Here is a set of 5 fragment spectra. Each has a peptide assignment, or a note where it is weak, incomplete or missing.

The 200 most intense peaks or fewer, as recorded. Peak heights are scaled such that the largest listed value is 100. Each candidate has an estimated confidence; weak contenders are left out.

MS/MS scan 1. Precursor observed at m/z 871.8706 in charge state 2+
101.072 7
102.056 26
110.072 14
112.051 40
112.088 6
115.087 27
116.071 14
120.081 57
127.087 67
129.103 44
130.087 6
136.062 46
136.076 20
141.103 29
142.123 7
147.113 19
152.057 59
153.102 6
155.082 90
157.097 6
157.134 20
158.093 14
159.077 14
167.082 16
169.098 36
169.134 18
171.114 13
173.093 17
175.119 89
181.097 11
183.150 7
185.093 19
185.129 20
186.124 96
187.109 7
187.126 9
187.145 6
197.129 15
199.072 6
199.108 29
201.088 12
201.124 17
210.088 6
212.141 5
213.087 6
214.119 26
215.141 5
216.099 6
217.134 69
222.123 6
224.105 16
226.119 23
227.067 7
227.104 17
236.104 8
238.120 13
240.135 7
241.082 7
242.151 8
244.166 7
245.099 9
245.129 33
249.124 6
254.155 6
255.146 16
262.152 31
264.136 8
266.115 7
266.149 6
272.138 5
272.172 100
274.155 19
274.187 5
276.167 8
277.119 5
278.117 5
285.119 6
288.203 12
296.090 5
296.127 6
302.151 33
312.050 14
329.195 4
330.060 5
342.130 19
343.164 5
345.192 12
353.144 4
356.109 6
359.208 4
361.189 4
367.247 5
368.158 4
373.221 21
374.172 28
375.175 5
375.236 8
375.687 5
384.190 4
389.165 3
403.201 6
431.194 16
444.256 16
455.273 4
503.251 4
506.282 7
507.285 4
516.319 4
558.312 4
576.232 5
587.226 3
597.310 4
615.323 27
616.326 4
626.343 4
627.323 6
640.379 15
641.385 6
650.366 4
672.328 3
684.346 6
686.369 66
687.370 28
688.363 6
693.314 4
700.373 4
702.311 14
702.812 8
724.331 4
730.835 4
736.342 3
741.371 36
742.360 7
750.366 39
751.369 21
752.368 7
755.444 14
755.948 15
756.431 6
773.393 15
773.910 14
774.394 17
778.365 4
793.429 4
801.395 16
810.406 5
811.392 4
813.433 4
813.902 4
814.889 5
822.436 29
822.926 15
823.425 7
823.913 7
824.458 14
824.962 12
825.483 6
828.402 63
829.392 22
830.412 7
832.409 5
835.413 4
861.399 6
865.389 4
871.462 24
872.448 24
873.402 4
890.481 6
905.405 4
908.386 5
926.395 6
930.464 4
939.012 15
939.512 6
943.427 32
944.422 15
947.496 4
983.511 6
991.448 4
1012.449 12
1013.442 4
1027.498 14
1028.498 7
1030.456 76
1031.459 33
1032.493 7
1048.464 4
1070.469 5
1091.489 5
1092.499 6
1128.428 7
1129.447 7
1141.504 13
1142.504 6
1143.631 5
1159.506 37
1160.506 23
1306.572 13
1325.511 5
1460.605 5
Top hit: LAGPFESDSGS[Phospho]GNATPR (good)
Peak assignments: imm. E (102.056), imm. R-17 (112.088), imm. F (120.081), a2 (157.134), y1-17 (158.093), y1 (175.119), b2 (185.129), int(AGP) (226.119), b3 (242.151), y2-17 (255.146), y2 (272.172), int(GPF) (302.151), y3 (373.221), int(PFE) (374.172), int(PFE)+i (375.175), int(NATP) (384.190), int(GPFE) (431.194), y4 (444.256), int(PFESD) (576.232), b6-18 (597.310), b6 (615.323), b6+i (616.326), y14-98^2 (702.311), y14-98^2+i (702.812), y8-98 (741.371), y9-98 (828.402), b10-18 (943.427), b10-18+i (944.422), b11-98 (1030.456), b11-98+i (1031.459), b11 (1128.428), y12-98 (1159.506), y12-98+i (1160.506), y13-98 (1306.572)

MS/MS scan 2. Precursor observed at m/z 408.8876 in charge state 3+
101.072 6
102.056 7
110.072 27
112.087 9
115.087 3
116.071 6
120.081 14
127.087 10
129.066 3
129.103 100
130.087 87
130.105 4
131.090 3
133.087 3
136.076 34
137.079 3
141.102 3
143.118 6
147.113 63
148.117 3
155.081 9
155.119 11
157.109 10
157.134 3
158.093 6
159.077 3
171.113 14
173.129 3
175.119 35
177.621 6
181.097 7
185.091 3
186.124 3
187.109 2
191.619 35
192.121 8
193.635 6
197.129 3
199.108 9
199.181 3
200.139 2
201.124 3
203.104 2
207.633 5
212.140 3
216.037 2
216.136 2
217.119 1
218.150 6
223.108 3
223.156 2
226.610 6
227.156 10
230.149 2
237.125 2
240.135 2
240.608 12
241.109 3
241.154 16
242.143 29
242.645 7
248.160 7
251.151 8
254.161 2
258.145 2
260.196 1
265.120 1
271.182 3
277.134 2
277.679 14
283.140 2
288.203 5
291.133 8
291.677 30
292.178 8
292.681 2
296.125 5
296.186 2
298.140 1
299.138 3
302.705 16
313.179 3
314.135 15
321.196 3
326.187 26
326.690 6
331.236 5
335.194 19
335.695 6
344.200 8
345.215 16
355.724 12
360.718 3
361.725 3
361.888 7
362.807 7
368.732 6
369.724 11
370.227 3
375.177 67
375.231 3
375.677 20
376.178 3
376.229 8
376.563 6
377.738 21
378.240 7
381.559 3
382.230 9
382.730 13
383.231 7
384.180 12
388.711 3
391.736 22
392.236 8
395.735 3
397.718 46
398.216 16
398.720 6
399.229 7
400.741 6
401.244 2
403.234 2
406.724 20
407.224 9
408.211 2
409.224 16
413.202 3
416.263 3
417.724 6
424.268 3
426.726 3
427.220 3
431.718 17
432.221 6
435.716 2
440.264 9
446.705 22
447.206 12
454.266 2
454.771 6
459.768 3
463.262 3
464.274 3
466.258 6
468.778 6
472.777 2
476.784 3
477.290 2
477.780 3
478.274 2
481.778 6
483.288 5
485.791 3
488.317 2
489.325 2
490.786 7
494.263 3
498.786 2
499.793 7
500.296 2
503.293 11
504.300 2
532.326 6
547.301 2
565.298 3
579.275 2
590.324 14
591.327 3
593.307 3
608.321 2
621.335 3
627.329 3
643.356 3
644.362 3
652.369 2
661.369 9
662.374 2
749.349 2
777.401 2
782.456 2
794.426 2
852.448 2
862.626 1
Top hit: RRTS[Phospho]VSLPTK (fair); alternatively RRT[Phospho]SVSLPTK (speculative)
The peaks do not settle the modification site.
Peak assignments for the leading candidate: imm. R-17 (112.087), y2-17^2 (116.071), y1-18 (129.103), y1-17 (130.087), y1-18+i (130.105), y1-17+i (131.090), y1 (147.113), y1+i (148.117), b2^2 (157.109), b3^2 (207.633), y2-18 (230.149), b4-98^2 (242.143), b4-98^2+i (242.645), y2 (248.160), b4^2 (291.133), b5-98^2 (291.677), b5-98^2+i (292.178), b5-98^2+2i (292.681), b2-17 (296.186), b6-98^2 (335.194), b6-98^2+i (335.695), y3 (345.215), b6-18^2 (375.177), b6-18^2+i (375.677), b6-18^2+2i (376.178), precursor-98^3 (376.229), precursor-98^3+i (376.563), b6^2 (384.180), b7-98^2 (391.736), b7-98^2+i (392.236), b7-18^2 (431.718), b7-18^2+i (432.221), b8-98^2 (440.264), y9-98^2 (485.791), b9-98^2 (490.786), b6-18 (749.349)

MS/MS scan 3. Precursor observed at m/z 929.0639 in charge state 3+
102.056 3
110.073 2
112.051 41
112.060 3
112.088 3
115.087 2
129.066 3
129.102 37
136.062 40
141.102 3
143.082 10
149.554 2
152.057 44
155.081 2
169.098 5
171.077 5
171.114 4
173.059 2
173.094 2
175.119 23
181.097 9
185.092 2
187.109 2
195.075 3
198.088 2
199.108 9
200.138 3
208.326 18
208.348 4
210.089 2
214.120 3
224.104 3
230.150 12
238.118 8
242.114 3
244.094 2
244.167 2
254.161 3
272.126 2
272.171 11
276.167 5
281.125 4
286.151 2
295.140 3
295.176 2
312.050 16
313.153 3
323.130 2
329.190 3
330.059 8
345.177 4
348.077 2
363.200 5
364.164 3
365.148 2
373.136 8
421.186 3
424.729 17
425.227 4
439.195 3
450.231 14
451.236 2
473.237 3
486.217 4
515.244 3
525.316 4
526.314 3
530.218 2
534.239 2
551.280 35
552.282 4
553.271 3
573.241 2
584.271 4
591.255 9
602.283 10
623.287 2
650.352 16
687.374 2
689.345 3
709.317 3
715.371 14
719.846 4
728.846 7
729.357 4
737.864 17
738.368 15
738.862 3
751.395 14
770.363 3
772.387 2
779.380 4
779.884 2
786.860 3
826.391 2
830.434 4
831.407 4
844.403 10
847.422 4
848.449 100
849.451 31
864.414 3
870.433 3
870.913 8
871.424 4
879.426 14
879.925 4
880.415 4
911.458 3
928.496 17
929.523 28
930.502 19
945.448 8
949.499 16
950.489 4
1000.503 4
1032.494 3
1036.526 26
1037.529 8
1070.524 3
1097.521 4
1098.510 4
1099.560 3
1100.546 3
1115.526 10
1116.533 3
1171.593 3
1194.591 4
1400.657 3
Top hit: TKDGAEIETST[Phospho]PGGS[Phospho]GTSTPTVTSSTR (fair); alternatively TKDGAEIETST[Phospho]PGGSGT[Phospho]STPTVTSSTR (speculative); alternatively TKDGAEIETS[Phospho]TPGGS[Phospho]GTSTPTVTSSTR (speculative)
The peaks do not settle the modification site.
Peak assignments for the leading candidate: imm. E (102.056), imm. R-17 (112.088), int(GA) (129.066), int(PG) (155.081), int(TP-28) (171.114), b3^2 (173.094), y1 (175.119), int(TP-18) (181.097), int(TP) (199.108), b2 (230.150), int(DGA) (244.094), y2 (276.167), b3 (345.177), y3 (363.200), int(DGAE) (373.136), y8^2 (424.729), y8^2+i (425.227), y4 (450.231), y4+i (451.236), b5 (473.237), y5 (551.280), y5+i (552.282), b6-18 (584.271), b6 (602.283), y6 (650.352), y15-98^2 (689.345), b7 (715.371), y16-98^2 (737.864), y16-98^2+i (738.368), y7 (751.395), y16^2 (786.860), b8-18 (826.391), y8-18 (830.434), b8 (844.403), y8 (848.449), y8+i (849.451), b9 (945.448), y9 (949.499), b10 (1032.494), y10 (1036.526), y10+i (1037.529), b11-98 (1115.526), b11-98+i (1116.533), y12 (1194.591)

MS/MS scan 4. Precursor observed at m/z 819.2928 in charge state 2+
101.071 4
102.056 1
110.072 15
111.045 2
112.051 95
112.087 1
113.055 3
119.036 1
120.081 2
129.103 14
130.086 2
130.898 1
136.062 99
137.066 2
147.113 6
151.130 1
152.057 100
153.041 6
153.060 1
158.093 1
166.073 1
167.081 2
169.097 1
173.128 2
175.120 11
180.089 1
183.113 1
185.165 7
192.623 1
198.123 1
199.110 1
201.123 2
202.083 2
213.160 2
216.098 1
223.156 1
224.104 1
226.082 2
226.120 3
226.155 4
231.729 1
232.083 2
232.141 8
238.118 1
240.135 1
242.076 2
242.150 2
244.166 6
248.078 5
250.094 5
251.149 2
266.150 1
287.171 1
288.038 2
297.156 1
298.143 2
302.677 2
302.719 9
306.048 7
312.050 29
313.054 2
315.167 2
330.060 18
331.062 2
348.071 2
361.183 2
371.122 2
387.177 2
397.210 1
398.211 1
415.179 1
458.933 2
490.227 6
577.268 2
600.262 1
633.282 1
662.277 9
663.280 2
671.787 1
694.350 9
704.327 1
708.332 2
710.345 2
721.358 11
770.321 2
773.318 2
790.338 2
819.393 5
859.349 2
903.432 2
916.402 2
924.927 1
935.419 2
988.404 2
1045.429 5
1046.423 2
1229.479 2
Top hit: VLS[Phospho]DGES[Phospho]QGDEEGR (good)
Peak assignments: imm. Q (101.071), imm. E (102.056), imm. R-17 (112.087), y1-17 (158.093), y1 (175.120), a2 (185.165), b2 (213.160), y2 (232.141), y3 (361.183), b4-98 (397.210), y4 (490.227), y6 (662.277), y6+i (663.280), y7 (790.338), y8-98 (859.349), y9-98 (988.404), y10-98 (1045.429), y10-98+i (1046.423)

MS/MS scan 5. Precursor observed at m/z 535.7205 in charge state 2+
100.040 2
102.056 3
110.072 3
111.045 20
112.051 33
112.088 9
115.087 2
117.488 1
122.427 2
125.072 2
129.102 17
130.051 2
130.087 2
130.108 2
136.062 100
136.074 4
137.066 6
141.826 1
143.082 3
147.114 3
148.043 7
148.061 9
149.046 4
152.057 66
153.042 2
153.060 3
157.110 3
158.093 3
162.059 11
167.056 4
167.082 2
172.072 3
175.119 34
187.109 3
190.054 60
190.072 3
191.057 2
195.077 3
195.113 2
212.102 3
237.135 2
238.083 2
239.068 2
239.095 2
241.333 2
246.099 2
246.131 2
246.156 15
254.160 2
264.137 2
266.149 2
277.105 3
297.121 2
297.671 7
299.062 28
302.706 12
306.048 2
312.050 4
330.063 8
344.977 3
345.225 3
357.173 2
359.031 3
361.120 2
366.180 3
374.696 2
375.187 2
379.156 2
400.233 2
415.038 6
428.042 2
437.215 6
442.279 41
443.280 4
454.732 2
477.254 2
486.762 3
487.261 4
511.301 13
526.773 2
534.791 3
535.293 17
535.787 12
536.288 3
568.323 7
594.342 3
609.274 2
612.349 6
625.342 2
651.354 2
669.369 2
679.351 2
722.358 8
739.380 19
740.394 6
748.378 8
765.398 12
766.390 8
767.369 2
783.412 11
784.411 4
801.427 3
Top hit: [Acetyl]-M[Oxidation]NGTS[Phospho]PVAR (firm)
Peak assignments: imm. R-17 (112.088), y1-18 (157.110), y1-17 (158.093), a1 (162.059), y1 (175.119), b1 (190.054), b1+i (191.057), y2 (246.156), b3-64 (297.121), y3 (345.225), b3 (361.120), y4 (442.279), y4+i (443.280), y5-98 (511.301), y5 (609.274), y6-98 (612.349), y7-98 (669.369), y8-98 (783.412), y8-98+i (784.411)

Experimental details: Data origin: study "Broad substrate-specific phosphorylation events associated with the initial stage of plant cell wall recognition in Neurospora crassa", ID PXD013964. The sample derives from Neurospora crassa. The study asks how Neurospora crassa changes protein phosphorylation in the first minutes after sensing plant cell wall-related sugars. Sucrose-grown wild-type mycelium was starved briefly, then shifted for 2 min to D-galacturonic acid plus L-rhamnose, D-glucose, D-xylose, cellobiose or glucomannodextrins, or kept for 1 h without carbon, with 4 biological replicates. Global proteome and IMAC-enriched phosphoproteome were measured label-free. Protein cleavage by trypsin. Acquisition instrument: Q Exactive.